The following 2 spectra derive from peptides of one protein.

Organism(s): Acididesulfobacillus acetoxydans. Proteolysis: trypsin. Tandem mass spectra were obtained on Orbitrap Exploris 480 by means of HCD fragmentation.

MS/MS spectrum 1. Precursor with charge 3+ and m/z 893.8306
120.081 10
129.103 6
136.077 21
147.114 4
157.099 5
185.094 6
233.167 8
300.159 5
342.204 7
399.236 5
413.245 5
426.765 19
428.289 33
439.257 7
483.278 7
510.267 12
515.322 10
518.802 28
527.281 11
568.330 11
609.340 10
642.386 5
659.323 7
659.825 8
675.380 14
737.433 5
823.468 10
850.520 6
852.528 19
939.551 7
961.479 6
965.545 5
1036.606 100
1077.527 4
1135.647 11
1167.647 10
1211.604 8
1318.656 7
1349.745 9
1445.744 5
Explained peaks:
m/z 147.114: y1
m/z 428.289: y4
m/z 642.386: y6
m/z 852.528: y8
m/z 426.765: y8(2+)
m/z 939.551: y9
m/z 1036.606: y10
m/z 1167.647: y11
m/z 1445.744: y13
m/z 399.236: b4
m/z 737.433: b7
m/z 850.520: b8
m/z 965.545: b9
m/z 483.278: b9(2+)
m/z 518.802: b10(2+)
m/z 1135.647: b11
m/z 568.330: b11(2+)
m/z 1349.745: b13
m/z 675.380: b13(2+)
m/z 129.103: y1-H2O
m/z 510.267: b5-NH3
m/z 157.099: internal-GV
m/z 185.094: internal-PS
m/z 300.159: internal-LDA
m/z 342.204: internal-LLD
m/z 439.257: internal-PLLD
m/z 136.077: Y immonium
Likeliest peptide: NKGVQPLLDAVVDYMPSPLDVPAIK
Est. probability: 0.99

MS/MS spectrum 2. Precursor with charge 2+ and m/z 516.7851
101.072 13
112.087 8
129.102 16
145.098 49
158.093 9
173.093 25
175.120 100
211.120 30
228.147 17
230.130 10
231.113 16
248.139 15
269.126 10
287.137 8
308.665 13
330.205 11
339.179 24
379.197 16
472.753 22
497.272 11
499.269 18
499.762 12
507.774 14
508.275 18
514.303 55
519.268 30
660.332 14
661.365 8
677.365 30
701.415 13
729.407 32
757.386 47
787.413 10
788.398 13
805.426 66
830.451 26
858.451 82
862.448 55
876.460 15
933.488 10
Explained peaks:
m/z 175.120: y1
m/z 514.303: y4
m/z 677.365: y5
m/z 805.426: y6
m/z 228.147: b2
m/z 519.268: b4
m/z 308.665: b5(2+)
m/z 729.407: b6
m/z 858.451: b7
m/z 158.093: y1-NH3
m/z 287.137: y2-NH3
m/z 497.272: y4-NH3
m/z 660.332: y5-NH3
m/z 787.413: y6-H2O
m/z 788.398: y6-NH3
m/z 472.753: y7-NH3(2+)
m/z 211.120: b2-NH3
m/z 701.415: a6
m/z 830.451: a7
m/z 507.774: precursor-H2O(2+)
m/z 508.275: precursor-NH3(2+)
m/z 101.072: Q immonium
m/z 112.087: R-NH3 immonium
Likeliest peptide: ARQYPLER
Est. probability: 0.99

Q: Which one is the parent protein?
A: Elongation factor G (fusA, A0A8S0W1Y7).

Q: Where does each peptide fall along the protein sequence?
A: ARQYPLER (2-9), NKGVQPLLDAVVDYMPSPLDVPAIK (264-288).

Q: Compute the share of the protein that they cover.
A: They account for 33 of the protein's 692 residues (5%).